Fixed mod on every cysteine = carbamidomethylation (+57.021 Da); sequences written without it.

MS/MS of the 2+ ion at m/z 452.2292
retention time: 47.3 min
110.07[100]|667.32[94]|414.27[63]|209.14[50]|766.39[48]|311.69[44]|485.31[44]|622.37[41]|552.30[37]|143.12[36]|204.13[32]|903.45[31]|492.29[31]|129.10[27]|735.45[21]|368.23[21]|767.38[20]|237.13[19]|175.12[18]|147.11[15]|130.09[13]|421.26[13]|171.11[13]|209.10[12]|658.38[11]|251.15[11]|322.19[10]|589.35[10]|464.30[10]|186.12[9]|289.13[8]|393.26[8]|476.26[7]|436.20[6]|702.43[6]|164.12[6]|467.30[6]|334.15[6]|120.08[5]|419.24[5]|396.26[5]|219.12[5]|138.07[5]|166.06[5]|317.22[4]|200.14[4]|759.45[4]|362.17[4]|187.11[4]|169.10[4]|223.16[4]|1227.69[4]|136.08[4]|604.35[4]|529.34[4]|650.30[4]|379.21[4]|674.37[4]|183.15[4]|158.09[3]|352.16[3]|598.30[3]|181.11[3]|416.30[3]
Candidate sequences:
1) HVDVFMR - 0.99
PTMs: none | Formula: C40H62N12O10S | Monoisotopic mass: 902.4433 Da | Error: +0.7 ppm | Share of listed intensity explained: 41% | Bond coverage: 5 of 6 | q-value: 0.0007 | Measured neutral mass: 902.444 Da | Order not fixed by the main ion series: V4-F5
Identified fragments:
175.12: y1 +R
552.30: y4 +VFM
667.32: y5 +D
766.39: y6 +V
237.13: b2 +HV
352.16: b3 +D
598.30: b5 +VF
158.09: y1-17
289.13: y2-17
436.20: y3-17
650.30: y5-17
334.15: b3-18
209.14: a2
903.45: precursor
362.17: int. DVF
110.07: H immonium
120.08: F immonium

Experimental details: Sonication lysis, ultracentrifugation into soluble and membrane fractions, RapiGest, reduction/alkylation, Trypsin/LysC digestion, C18 stage tip; nanoLC C18 150 min gradient on Orbitrap Exploris 480, DDA top10 HCD. Digestion: trypsin. Analysis was carried out on Orbitrap Exploris 480.